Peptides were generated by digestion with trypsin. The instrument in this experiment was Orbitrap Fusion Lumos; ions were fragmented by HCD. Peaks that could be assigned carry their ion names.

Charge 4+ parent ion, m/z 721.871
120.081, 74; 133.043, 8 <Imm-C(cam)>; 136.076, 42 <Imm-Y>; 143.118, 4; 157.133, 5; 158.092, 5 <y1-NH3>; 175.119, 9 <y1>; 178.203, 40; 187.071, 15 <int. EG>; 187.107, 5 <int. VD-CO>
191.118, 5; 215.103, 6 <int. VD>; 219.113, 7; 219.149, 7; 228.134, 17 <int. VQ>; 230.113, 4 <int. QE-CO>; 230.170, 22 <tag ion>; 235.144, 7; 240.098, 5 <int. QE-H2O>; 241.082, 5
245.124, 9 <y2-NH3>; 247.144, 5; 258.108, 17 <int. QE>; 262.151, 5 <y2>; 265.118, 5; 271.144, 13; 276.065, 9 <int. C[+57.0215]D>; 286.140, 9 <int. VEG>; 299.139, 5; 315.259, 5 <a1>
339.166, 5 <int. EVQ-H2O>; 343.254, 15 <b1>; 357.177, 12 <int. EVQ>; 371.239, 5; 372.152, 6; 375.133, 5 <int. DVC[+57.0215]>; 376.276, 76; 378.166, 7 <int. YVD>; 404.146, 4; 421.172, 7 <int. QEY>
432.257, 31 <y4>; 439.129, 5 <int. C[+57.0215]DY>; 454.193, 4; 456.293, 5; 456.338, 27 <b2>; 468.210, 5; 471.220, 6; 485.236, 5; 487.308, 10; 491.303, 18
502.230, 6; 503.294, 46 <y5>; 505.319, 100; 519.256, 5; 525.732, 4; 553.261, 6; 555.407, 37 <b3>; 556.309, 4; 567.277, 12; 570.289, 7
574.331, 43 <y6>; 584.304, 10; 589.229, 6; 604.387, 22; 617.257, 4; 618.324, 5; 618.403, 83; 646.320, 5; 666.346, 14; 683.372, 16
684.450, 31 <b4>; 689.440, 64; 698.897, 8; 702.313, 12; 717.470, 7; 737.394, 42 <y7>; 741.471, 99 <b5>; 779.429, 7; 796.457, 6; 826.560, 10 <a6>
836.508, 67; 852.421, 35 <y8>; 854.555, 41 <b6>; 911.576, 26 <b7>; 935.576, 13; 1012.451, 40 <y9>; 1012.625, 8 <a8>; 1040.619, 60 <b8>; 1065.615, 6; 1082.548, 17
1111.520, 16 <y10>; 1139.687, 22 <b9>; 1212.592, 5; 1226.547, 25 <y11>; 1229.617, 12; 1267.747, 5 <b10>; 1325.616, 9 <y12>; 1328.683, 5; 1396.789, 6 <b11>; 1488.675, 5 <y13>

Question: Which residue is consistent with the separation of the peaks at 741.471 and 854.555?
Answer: Difference 113.084, in line with leucine or isoleucine (L/I) (residue mass 113.084).

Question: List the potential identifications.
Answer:
1. [+229.1629]-ILVEGIGEVQEYVDVC[+57.0215]DYAAGLSR (confidence 0.99)

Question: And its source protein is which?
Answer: Alpha-aminoadipic semialdehyde dehydrogenase (Aldh7a1, Q9DBF1), residues 139 to 162.

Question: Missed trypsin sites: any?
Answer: Count: 0.

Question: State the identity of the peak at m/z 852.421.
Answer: Peak at m/z 852.421, assigned y8: the last 8 residues (DYAAGLSR), charge 1+.